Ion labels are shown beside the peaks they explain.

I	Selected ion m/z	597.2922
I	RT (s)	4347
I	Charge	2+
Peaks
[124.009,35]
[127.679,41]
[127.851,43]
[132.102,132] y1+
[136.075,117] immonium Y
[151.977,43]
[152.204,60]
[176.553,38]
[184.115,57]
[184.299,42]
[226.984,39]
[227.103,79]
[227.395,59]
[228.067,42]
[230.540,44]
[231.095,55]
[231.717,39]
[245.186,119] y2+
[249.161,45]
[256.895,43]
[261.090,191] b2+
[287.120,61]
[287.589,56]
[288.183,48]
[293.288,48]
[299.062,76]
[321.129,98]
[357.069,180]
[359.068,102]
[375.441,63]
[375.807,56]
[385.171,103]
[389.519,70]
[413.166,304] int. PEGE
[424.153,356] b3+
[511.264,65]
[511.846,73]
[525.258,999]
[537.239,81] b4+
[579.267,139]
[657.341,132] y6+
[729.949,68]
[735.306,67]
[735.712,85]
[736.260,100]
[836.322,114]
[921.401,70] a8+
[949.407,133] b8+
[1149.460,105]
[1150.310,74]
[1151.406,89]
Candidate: MEYIPEGEIL
Match confidence: 0.99
Mass error: +1.1 ppm
Bonds covered: 5 of 9
Protein's organism: Homo sapiens
Precursor neutral mass: 1192.570 Da
Order taken from the database: M1-E2, P5-E8

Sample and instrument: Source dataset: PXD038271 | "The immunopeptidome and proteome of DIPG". Species of origin: Homo sapiens. Peptides analyzed as is, no protease digest.